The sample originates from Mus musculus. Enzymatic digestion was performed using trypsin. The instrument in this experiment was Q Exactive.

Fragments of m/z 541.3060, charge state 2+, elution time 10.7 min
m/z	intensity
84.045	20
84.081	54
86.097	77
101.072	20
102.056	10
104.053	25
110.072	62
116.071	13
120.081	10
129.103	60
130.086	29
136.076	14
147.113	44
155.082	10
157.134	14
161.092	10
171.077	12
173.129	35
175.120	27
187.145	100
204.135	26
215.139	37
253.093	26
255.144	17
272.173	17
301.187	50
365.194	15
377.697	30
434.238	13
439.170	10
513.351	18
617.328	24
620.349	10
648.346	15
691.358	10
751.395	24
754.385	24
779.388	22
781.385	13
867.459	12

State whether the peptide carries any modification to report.
None to report.

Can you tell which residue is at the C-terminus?
K, lysine.

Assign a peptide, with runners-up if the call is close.
1) TIIHNINEK: 99%

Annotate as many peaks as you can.
84.045 → immonium E-H2O
84.081 → immonium K-NH3
86.097 → immonium L/I
102.056 → immonium E
110.072 → immonium H
129.103 → y1-H2O
130.086 → y1-NH3
147.113 → y1
187.145 → a2
215.139 → b2
365.194 → internal IHN
377.697 → y6^2
434.238 → y7^2
617.328 → y5
754.385 → y6

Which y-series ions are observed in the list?
y1, y5, y6 and y7.

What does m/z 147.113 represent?
m/z 147.113 represents y1, namely the last residue (K), charge 1+.

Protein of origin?
Integrin beta-6 (Itgb6, Q9Z0T9), residues 691 to 699.

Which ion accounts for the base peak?
Assignment for m/z 187.145: a2, i.e. the first 2 residues (TI), charge 1+, minus CO.